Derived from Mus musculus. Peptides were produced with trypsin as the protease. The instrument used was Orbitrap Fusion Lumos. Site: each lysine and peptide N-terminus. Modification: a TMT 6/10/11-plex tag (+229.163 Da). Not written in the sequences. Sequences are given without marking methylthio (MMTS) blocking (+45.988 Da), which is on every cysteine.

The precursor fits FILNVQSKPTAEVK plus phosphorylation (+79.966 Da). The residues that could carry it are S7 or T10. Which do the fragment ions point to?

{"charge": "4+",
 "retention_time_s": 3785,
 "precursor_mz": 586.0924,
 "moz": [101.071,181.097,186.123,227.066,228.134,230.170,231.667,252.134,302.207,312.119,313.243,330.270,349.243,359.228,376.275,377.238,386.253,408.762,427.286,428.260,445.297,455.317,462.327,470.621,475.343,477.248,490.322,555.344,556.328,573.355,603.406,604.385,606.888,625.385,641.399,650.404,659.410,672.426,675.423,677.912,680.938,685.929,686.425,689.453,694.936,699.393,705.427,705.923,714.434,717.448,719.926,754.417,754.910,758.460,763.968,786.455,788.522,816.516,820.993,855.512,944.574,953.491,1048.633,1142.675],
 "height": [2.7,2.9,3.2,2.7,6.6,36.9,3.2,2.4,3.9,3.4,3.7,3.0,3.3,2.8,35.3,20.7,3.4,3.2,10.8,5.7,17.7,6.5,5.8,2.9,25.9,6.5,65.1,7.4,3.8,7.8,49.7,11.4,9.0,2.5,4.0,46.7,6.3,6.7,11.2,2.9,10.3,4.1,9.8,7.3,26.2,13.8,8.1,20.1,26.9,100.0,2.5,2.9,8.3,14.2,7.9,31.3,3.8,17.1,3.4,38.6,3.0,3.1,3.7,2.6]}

With the modification on T10 there is a fit to y6(2+) at 477.248, b8(2+) at 694.936 and y6 at 953.491; with it on S7 there is not. FILNVQSKPT[+79.9663]AEVK, with T10 as the site.

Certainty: 99%
Fragment annotation:
- y1, 376.28
- y2, 475.34
- y3, 604.39
- y4, 675.42
- y6, 953.49
- y6(2+), 477.25
- y8(2+), 699.39
- b1, 377.24
- b2, 490.32
- b3, 603.41
- b4, 717.45
- b5, 816.52
- b6, 944.57
- b8(2+), 694.94
- y5-H3PO4, 758.46
- y6-H3PO4, 855.51
- y6-H3PO4(2+), 428.26
- y7-H3PO4(2+), 606.89
- y8-H3PO4(2+), 650.40
- y9-H3PO4(2+), 714.43
- y9-H2O(2+), 754.42
- y9-NH3(2+), 754.91
- y10-H3PO4(2+), 763.97
- y11-H3PO4(2+), 820.99
- b8-H2O(2+), 685.93
- b8-NH3(2+), 686.43
- a1, 349.24
- a2, 462.33
- a4, 689.45
- a5, 788.52
- internal-LN, 228.13
- internal-SK-H2O, 427.29
- internal-SK, 445.30
- internal-KP, 455.32
- internal-QSK-H2O, 555.34
- internal-QSK, 573.36
- internal-VQSK, 672.43
- Imm-Q, 101.07
- cleaved tag, 230.17